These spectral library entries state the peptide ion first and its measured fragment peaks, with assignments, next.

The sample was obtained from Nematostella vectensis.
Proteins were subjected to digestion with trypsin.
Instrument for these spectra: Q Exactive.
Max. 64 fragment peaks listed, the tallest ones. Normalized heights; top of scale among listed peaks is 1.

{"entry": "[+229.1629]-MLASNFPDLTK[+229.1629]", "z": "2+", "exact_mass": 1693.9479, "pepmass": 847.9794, "productMz": [100.10, 110.07, 112.09, 120.08, 136.08, 156.08, 158.13, 175.12, 176.16, 188.16, 198.08, 213.09, 229.17, 230.17, 248.18, 330.27, 333.21, 343.25, 361.21, 376.27, 433.30, 446.30, 474.29, 477.32, 488.25, 517.33, 545.33, 590.40, 604.37, 614.35, 632.36, 644.36, 688.41, 705.43, 706.33, 718.41, 728.39, 746.40, 758.46, 784.47, 801.48, 802.48, 825.96, 835.43, 865.47, 893.47, 949.55, 1033.57, 1063.59, 1088.52, 1105.55, 1150.62, 1177.61, 1218.63, 1221.66, 1301.67, 1319.68, 1334.74, 1337.68, 1465.78, 1518.80, 1519.80, 1536.82, 1676.94], "ab": [0.02, 0.11, 0.04, 0.05, 0.04, 0.05, 0.05, 0.05, 0.18, 0.07, 0.03, 0.04, 0.04, 1.00, 0.06, 0.02, 0.18, 0.03, 0.58, 0.37, 0.02, 0.11, 0.44, 0.20, 0.03, 0.05, 0.33, 0.53, 0.03, 0.02, 0.19, 0.04, 0.02, 0.04, 0.02, 0.07, 0.09, 0.41, 0.02, 0.03, 0.02, 0.77, 0.04, 0.03, 0.18, 0.37, 0.16, 0.02, 0.08, 0.04, 0.30, 0.19, 0.02, 0.05, 0.17, 0.02, 0.04, 0.10, 0.02, 0.07, 0.02, 0.10, 0.29, 0.08], "ion": ["", "", "", "F immonium", "", "", "", "", "", "", "", "PD internal", "", "tag ion", "", "", "a1", "", "b1", "y1", "", "a2", "b2", "y2", "", "a3", "b3", "y3", "a4", "b4-18", "b4", "", "y4-17", "y4", "", "a5", "b5-18", "b5", "", "y5-18", "", "y5", "", "", "a6", "b6", "y6", "", "y7", "b8-17", "b8", "y8", "", "b9", "y9", "b10-18", "b10", "y10", "", "", "", "", "", ""]}
Estimated confidence: high

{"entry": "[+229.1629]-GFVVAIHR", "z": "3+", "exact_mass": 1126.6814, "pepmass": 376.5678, "productMz": [102.09, 110.07, 112.09, 112.11, 113.08, 113.12, 115.09, 116.07, 120.08, 123.12, 138.07, 142.08, 143.12, 155.09, 157.13, 158.09, 166.06, 171.11, 175.12, 176.16, 180.09, 184.13, 188.16, 202.11, 203.64, 213.13, 219.15, 223.15, 228.16, 230.17, 233.12, 245.15, 247.20, 248.18, 251.15, 253.17, 259.20, 277.14, 287.19, 294.17, 295.15, 298.18, 304.18, 312.18, 322.19, 331.25, 343.25, 359.25, 367.75, 406.26, 408.23, 425.26, 433.25, 434.26, 461.26, 479.27, 496.30, 505.33, 532.32, 533.33, 595.36, 604.40, 632.39, 703.43], "ab": [0.01, 0.28, 0.03, 0.02, 0.02, 0.04, 0.02, 0.02, 0.07, 0.04, 0.02, 0.04, 0.03, 0.04, 0.07, 0.06, 0.02, 0.02, 0.55, 0.03, 0.03, 0.02, 0.02, 0.04, 0.02, 0.06, 0.02, 0.01, 0.02, 0.18, 0.02, 0.01, 0.01, 0.04, 0.06, 0.02, 0.02, 0.06, 0.22, 0.05, 0.18, 0.02, 0.02, 0.32, 0.05, 0.03, 0.01, 0.04, 0.01, 0.39, 0.03, 0.27, 0.02, 1.00, 0.02, 0.06, 0.73, 0.28, 0.03, 0.72, 0.17, 0.03, 0.18, 0.06], "ion": ["", "H immonium", "R-17 immonium", "", "", "", "", "", "F immonium", "", "", "", "VA-28 internal", "", "", "y1-17", "", "VA internal", "y1", "", "", "", "", "", "", "y3^2", "", "IH-28 internal", "", "tag ion", "", "", "", "", "IH internal", "", "a1", "", "b1", "y2-18", "y2-17", "y5^2", "", "y2", "AIH internal", "", "", "", "", "a2", "y3-17", "y3", "", "b2", "", "y4-17", "y4", "a3", "", "b3", "y5", "a4", "b4", "b5"]}
Estimated confidence: high

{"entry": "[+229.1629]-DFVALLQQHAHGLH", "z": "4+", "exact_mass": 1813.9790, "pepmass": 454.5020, "productMz": [101.07, 110.07, 120.08, 146.09, 156.08, 157.13, 185.13, 195.09, 199.18, 209.10, 225.12, 227.17, 230.17, 239.11, 242.15, 257.12, 266.12, 269.16, 273.21, 290.16, 298.21, 308.17, 326.18, 328.15, 345.20, 351.21, 377.15, 379.21, 448.19, 463.24, 464.27, 488.27, 491.26, 492.26, 499.24, 514.21, 516.27, 534.28, 563.34, 585.25, 590.33, 591.33, 627.30, 634.37, 642.27, 644.32, 662.37, 671.33, 691.38, 754.37, 772.38, 775.45, 781.38, 782.36, 799.39, 857.47, 885.46, 892.41, 909.44, 910.42, 1005.50, 1040.53, 1153.62, 1224.65], "ab": [0.10, 0.54, 0.13, 0.04, 0.94, 0.18, 0.12, 0.03, 0.10, 0.05, 0.03, 0.03, 0.04, 0.03, 0.11, 0.03, 0.06, 0.06, 0.04, 0.04, 0.02, 0.06, 0.14, 0.04, 0.54, 0.03, 0.04, 0.05, 0.03, 0.15, 0.31, 0.03, 0.04, 1.00, 0.03, 0.02, 0.06, 0.10, 0.15, 0.03, 0.03, 0.46, 0.03, 0.04, 0.04, 0.02, 0.41, 0.15, 0.03, 0.02, 0.05, 0.07, 0.07, 0.07, 0.03, 0.03, 0.05, 0.05, 0.11, 0.04, 0.02, 0.13, 0.03, 0.02], "ion": ["Q immonium", "H immonium", "F immonium", "", "y1", "AL-28 internal", "AL internal", "HG internal", "LL-28 internal", "HA internal", "", "LL internal", "tag ion", "", "LQ internal", "QQ internal", "QH internal", "y2", "", "", "ALL internal", "y3-18", "y3", "", "b1", "", "", "AHGL internal", "", "y4", "a2", "", "", "b2", "", "", "", "y5", "a3", "", "", "b3", "", "a4", "", "", "b4", "y6", "", "", "", "b5", "", "y7-17", "y7", "", "", "", "", "y8-17", "", "y9", "y10", "y11"]}
Estimated confidence: high

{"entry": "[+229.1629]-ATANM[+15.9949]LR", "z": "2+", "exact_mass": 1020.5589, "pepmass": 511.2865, "productMz": [100.09, 102.05, 110.07, 112.09, 116.07, 120.07, 136.08, 158.09, 175.12, 188.16, 230.17, 248.18, 271.17, 273.21, 288.20, 301.21, 313.18, 335.69, 345.20, 369.72, 376.18, 376.27, 386.26, 402.25, 422.27, 436.77, 443.77, 444.25, 450.26, 457.27, 473.29, 478.77, 486.27, 503.77, 514.26, 556.32, 559.34, 587.33, 612.34, 642.37, 657.36, 670.37, 672.39, 700.39, 728.40, 734.37, 755.46, 783.46, 799.44, 800.44, 939.56, 955.58, 957.57], "ab": [0.02, 0.04, 0.10, 0.02, 0.01, 0.03, 0.01, 0.04, 0.18, 0.02, 0.13, 0.04, 0.01, 0.03, 0.02, 0.02, 0.01, 0.02, 0.03, 0.02, 0.02, 0.01, 0.01, 0.02, 0.04, 0.01, 0.08, 0.10, 0.02, 0.02, 0.03, 0.01, 0.02, 0.03, 0.01, 0.01, 0.05, 0.10, 0.01, 0.01, 0.03, 0.08, 0.01, 0.01, 0.03, 0.02, 0.02, 0.02, 0.02, 0.12, 0.02, 0.02, 1.00], "ion": ["", "", "", "R-17 immonium", "", "", "", "y1-17", "y1", "", "tag ion", "", "y2-17", "a1", "y2", "b1", "", "", "", "", "", "", "", "b2", "", "", "", "", "", "", "b3", "", "", "", "", "y5-64", "a4", "b4", "", "", "y6-64", "b5-64", "", "", "", "b5", "", "", "", "", "", "", ""]}
Estimated confidence: high